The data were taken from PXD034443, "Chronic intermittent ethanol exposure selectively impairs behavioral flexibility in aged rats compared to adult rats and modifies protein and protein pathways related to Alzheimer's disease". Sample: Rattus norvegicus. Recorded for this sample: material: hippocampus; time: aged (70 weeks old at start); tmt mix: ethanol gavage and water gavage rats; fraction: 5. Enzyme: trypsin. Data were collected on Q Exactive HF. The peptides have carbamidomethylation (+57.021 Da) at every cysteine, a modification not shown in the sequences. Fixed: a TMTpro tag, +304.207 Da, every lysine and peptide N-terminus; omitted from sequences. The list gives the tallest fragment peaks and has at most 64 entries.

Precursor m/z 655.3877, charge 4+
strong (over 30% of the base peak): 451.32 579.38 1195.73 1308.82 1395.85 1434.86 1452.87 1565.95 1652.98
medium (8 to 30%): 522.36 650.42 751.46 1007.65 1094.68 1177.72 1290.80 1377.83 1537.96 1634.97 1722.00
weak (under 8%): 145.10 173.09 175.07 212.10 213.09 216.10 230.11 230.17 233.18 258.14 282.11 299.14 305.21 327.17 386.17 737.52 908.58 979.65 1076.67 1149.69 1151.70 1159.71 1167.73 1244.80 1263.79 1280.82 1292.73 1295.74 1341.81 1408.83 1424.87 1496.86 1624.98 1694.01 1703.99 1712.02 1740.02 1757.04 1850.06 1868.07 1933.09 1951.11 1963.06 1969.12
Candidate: KGNVSTISGLSSQTAGAK, confident, 99%
PTMs: only the fixed ones
Calculated mass: 2617.5221 Da
Precursor mass error: -0.1 ppm
Backbone bonds with an ion: 16 of 17
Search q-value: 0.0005
Organism: Rattus norvegicus
Neutral mass: 2617.522 Da
Fragment annotation:
int(TA-CO)	145.10
int(TA)	173.09
int(SS)	175.07
int(QT-H2O)	212.10
int(SQ)	216.10
int(QT)	230.11
int(ISG)	258.14
intact tag	305.21
y1	451.32
y2	522.36
y3	579.38
y4	650.42
b1	737.52
y5	751.46
b3	908.58
a4	979.65
b4	1007.65
b5-H2O	1076.67
b5	1094.68
a6	1167.73
b6-H2O	1177.72
b6	1195.73
a7	1280.82
b7-H2O	1290.80
b7	1308.82
b8-H2O	1377.83
b8	1395.85
a9	1424.87
b9-H2O	1434.86
b9	1452.87
a10	1537.96
b10	1565.95
a11	1624.98
b11-H2O	1634.97
b11	1652.98
a12	1712.02
b12-H2O	1722.00
b12	1740.02
b13-H2O	1850.06
b13	1868.07
b14-H2O	1951.11
b14	1969.12